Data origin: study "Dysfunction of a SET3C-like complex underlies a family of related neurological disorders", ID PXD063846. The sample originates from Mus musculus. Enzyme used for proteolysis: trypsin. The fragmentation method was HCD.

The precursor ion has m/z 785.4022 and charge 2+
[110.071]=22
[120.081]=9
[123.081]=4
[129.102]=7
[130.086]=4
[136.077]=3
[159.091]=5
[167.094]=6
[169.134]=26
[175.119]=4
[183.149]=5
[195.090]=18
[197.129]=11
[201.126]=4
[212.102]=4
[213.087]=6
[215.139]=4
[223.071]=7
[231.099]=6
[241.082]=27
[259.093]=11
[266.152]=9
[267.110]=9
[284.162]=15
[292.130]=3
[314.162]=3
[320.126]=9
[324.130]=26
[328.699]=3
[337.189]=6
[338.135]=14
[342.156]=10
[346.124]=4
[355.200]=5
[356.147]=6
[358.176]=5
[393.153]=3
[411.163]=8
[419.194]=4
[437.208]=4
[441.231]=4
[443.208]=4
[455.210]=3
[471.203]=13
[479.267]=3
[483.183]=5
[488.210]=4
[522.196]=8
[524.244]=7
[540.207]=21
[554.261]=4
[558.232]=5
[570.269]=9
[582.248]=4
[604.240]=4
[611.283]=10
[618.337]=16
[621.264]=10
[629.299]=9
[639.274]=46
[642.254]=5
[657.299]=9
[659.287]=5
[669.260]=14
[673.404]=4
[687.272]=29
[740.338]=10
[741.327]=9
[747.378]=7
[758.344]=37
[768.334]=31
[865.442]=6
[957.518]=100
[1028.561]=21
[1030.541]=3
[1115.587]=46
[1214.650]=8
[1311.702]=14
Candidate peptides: {"[+42.0106]-ESPVSAPLEGLIC[+57.0215]R": 0.75, "something else": 0.25}
Annotation: y1 = 175.119 | y5 = 618.337 | y6 = 747.378 | y8 = 957.518 | y8^2 = 479.267 | y9 = 1028.561 | y10 = 1115.587 | y11 = 1214.650 | y12 = 1311.702 | b2 = 259.093 | b3 = 356.147 | b4 = 455.210 | b2-18 = 241.082 | b3-18 = 338.135 | b4-18 = 437.208 | b5-18 = 524.244 | a2 = 231.099 | internal SPV-18 = 266.152 | internal SPV = 284.162 | internal PVSA = 355.200